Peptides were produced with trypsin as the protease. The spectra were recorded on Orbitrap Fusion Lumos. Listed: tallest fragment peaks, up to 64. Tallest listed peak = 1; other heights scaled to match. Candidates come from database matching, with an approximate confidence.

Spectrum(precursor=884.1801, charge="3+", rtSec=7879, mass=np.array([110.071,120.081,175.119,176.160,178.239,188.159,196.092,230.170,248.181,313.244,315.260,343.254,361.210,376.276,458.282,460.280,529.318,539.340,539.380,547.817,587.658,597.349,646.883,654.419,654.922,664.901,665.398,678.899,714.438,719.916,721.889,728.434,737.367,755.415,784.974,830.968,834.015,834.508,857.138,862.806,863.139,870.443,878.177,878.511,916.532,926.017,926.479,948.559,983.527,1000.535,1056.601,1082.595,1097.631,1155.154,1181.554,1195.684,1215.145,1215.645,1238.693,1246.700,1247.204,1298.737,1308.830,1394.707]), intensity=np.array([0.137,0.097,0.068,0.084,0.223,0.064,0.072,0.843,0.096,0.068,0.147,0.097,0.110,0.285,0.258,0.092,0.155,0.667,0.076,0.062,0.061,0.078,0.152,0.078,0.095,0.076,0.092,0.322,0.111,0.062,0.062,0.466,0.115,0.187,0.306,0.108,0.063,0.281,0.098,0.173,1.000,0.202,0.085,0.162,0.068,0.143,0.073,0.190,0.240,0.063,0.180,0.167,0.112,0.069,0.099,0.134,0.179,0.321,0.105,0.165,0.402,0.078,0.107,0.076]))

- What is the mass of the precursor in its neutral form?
  First m/z − 1.00728, then × 3: 2649.518 Da.

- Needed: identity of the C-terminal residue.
  K (lysine).

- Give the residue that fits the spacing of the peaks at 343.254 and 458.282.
  The match is aspartate (D): gap 115.028, residue mass 115.027.

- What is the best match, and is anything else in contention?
  (+229.16)-IDALNENK(+229.16)VLVLDTDYK(+229.16) (confidence 99%)

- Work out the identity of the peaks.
  cleaved tag: 230.170
a1: 315.260
b1: 343.254
y1: 376.276
b2: 458.282
b3: 529.318
y2: 539.340
b8^2: 678.899
b9-NH3^2: 719.916
b9^2: 728.434
y4: 755.415
b10^2: 784.974
b11^2: 834.508
y5: 870.443
parent-H2O^3: 878.177
parent-NH3^3: 878.511
b13^2: 948.559
y6: 983.527
b15^2: 1056.601
y7: 1082.595
y8: 1195.684